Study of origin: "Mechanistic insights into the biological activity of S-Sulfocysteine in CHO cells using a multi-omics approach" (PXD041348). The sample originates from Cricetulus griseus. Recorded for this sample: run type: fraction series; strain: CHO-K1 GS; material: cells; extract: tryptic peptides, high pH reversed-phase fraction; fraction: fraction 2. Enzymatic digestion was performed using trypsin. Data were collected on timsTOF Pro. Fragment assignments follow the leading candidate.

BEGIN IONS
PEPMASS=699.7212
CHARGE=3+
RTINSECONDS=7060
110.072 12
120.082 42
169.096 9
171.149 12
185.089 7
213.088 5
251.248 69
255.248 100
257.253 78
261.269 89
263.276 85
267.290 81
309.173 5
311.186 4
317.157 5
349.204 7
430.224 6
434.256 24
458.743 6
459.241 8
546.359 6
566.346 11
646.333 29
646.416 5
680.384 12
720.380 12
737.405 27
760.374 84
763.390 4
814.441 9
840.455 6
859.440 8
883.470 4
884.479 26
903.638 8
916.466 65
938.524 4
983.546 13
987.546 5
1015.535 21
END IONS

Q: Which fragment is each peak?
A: 566.346 y2, 680.384 y3, 737.405 y4, 884.479 y5, 983.546 y6, 434.256 b1, 646.333 b3, 760.374 b4, 859.440 b5, 916.466 b6, 1015.535 b7, 720.380 y4-NH3, 987.546 a7, 120.082 immonium F

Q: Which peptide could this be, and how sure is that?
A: [+304.2071]-EPDNVGVVVFGNDK[+304.2071] (99%)

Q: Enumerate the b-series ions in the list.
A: b1, b3, b4, b5, b6 and b7.

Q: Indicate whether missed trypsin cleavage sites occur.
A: No.

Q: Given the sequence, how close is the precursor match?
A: Error +0.9 ppm vs. calculated m/z 699.7206.